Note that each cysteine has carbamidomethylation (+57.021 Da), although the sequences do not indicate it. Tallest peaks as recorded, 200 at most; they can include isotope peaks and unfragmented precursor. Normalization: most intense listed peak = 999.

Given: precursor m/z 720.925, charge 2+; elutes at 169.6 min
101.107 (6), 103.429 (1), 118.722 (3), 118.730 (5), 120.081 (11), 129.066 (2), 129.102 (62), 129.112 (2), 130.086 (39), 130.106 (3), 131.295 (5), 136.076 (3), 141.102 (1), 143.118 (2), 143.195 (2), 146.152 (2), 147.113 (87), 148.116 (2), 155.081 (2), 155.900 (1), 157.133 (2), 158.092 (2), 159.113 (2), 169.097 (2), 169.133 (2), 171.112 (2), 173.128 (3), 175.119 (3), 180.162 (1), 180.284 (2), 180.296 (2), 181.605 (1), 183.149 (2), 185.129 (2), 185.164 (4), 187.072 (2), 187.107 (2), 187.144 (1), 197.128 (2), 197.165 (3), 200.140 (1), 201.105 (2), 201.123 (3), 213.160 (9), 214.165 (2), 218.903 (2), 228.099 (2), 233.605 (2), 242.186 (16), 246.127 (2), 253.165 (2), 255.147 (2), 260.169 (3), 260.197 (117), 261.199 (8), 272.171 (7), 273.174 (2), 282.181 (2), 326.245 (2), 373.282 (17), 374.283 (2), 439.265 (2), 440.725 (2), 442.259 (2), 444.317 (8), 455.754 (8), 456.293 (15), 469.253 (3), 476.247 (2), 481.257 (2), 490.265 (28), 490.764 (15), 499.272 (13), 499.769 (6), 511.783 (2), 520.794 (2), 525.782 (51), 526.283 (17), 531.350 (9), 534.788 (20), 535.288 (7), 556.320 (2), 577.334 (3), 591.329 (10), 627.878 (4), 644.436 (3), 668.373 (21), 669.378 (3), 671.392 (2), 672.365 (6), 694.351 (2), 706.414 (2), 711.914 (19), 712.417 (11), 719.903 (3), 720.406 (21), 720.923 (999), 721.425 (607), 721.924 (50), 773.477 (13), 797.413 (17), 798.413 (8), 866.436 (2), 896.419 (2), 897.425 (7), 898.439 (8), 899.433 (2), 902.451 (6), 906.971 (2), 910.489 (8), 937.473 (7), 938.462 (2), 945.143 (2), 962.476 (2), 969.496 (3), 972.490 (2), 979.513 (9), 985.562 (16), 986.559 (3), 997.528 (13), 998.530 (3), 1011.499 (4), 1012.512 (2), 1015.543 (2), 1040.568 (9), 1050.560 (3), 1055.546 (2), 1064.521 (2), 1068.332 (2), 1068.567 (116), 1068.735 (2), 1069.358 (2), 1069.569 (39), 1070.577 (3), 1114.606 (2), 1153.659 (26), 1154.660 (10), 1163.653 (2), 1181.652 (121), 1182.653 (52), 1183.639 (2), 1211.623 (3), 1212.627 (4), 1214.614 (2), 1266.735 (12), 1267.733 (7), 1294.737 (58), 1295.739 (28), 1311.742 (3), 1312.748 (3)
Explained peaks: y1 147.11; y2 260.20; y3 373.28; y4 444.32; y5 531.35; y6 644.44; y7 773.48; y9 985.56; y11^2 627.88; y12^2 671.39; b2 187.11; b4 456.29; b6 668.37; b7 797.41; b8 910.49; b8^2 455.75; b9 997.53; b9^2 499.27; b10 1068.57; b10^2 534.79; b11 1181.65; b11^2 591.33; b12 1294.74; y1-H2O 129.10; y1-NH3 130.09; y2-H2O 242.19; b2-H2O 169.10; b3-H2O 282.18; b4-NH3 439.27; b9-H2O 979.51; b9-H2O^2 490.27; b10-H2O 1050.56; b10-H2O^2 525.78; b11-H2O 1163.65; a2 159.11; a10 1040.57; a11 1153.66; a12 1266.74; p-H2O^2 711.91; p^2 720.92; int AI-CO 157.13; int SI-CO 173.13; int AI 185.13; int SI 201.12; immonium K 101.11; immonium R 129.11; y1-H2O+i 130.11; y1+i 148.12; y2+i 261.20; y3+i 374.28; b9-H2O^2+i 490.76; b9^2+i 499.77; b10-H2O^2+i 526.28; b10^2+i 535.29; b6+i 669.38; p-H2O^2+i 712.42; p^2+i 721.43; p^2+2i 721.92; b7+i 798.41; y9+i 986.56; b9+i 998.53; b10+i 1069.57; b10+2i 1070.58; a11+i 1154.66; b11+i 1182.65; a12+i 1267.73; b12+i 1295.74
Proposed sequence: VSIRPDEISAILK (prob. 99%)
PTMs: none; Calculated mass: 1439.8348 Da; Explained intensity: 92%; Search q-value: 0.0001; Order taken from the database: I3-R4, P5-D6

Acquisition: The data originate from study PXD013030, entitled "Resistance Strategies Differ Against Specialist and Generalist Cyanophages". Conditions of this sample: organism: Synechococcus; treatment: cyanophage infection. Enzymatic digestion was performed using trypsin. Fragmentation was carried out by HCD, with Q Exactive as the instrument.